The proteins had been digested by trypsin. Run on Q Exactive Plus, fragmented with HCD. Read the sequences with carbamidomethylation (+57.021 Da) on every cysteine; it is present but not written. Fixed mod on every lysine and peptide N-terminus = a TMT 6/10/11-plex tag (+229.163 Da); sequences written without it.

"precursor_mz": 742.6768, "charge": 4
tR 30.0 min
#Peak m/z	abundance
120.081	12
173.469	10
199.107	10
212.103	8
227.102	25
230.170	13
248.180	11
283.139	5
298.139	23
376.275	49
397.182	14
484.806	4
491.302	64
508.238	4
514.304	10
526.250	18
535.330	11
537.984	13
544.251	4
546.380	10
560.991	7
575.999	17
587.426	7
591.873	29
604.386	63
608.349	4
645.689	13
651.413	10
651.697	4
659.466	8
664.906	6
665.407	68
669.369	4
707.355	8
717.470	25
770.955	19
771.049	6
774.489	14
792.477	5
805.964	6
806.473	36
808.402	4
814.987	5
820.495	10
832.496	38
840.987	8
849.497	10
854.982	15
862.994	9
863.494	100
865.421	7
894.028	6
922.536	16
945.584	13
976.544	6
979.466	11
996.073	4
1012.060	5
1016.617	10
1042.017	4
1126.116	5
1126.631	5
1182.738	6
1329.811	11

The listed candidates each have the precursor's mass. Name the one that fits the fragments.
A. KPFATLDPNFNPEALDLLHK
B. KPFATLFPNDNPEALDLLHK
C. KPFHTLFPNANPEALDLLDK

KPFHTLFPNANPEALDLLDK (C).

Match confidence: confident
Labelled peaks: {"376.275": "y(1)", "491.302": "y(2)", "604.386": "y(3)", "717.470": "y(4)", "832.496": "y(5)", "945.584": "y(6)", "1016.617": "y(7)", "587.426": "b(1)", "484.806": "b(4)^2", "535.330": "b(5)^2", "1182.738": "b(6)", "591.873": "b(6)^2", "1329.811": "b(7)", "665.407": "b(7)^2", "770.955": "b(9)^2", "514.304": "b(9)^3", "806.473": "b(10)^2", "537.984": "b(10)^3", "863.494": "b(11)^2", "575.999": "b(11)^3", "608.349": "b(12)^3", "976.544": "b(13)^2", "1012.060": "b(14)^2", "1126.116": "b(16)^2", "854.982": "b(11)-17^2", "199.107": "internal PE-28", "212.103": "internal PN", "227.102": "internal PE", "283.139": "internal PNA", "298.139": "internal PEA", "397.182": "internal PNAN", "526.250": "internal PEALD", "120.081": "imm. F", "230.170": "cleaved tag"}